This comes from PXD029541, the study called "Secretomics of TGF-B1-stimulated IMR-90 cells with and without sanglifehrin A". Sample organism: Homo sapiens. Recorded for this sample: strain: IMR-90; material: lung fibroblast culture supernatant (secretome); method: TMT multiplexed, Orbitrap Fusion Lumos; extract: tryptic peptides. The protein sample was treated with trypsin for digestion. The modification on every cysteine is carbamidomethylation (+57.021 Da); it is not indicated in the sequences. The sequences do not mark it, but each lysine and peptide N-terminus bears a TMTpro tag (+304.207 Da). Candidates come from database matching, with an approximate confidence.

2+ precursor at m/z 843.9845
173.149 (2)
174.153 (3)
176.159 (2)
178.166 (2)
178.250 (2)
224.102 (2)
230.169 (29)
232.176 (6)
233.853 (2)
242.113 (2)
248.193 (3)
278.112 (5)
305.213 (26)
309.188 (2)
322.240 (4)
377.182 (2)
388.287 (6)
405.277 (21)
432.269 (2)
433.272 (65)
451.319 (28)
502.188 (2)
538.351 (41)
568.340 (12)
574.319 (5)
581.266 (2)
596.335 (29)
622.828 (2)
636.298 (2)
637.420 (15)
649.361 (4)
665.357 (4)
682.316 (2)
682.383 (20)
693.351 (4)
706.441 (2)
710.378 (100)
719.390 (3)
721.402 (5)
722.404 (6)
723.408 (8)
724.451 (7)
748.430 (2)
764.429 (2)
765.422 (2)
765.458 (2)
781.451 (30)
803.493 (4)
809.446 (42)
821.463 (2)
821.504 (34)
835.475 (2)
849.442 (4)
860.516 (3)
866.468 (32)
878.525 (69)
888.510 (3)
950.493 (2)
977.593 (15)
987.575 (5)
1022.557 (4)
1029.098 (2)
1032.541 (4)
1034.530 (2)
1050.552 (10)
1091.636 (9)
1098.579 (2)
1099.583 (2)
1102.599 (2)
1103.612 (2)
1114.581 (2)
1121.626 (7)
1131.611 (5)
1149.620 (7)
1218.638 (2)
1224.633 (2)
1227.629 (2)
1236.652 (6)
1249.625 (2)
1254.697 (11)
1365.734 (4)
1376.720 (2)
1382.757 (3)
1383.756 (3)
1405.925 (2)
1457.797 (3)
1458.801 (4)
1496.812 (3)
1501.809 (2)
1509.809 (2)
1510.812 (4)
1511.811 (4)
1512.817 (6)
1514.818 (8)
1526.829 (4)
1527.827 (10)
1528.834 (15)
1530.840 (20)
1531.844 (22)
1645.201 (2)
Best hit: QYNVGPSVSK [99%]
Mods: only the fixed ones
Protein: Fibronectin (FN1, P02751)
Order not shown by the fragments: none
Labelled peaks:
int. GPS-H2O	224.102
int. GPS	242.113
int. YN	278.112
whole tag	305.213
int. YNV	377.182
a1+	405.277
b1+	433.272
y1+	451.319
y2+	538.351
a2+	568.340
b2+	596.335
y3+	637.420
a3+	682.383
b3-NH3+	693.351
y4-H2O+	706.441
b3+	710.378
y4+	724.451
a4+	781.451
y5-H2O+	803.493
b4+	809.446
y5+	821.504
precursor-NH3++	835.475
b5-NH3+	849.442
y6-H2O+	860.516
b5+	866.468
y6+	878.525
y7+	977.593
a7+	1022.557
b7-H2O+	1032.541
b7+	1050.552
y8+	1091.636
a8+	1121.626
b8-H2O+	1131.611
b8+	1149.620
b9-H2O+	1218.638
b9+	1236.652
y9+	1254.697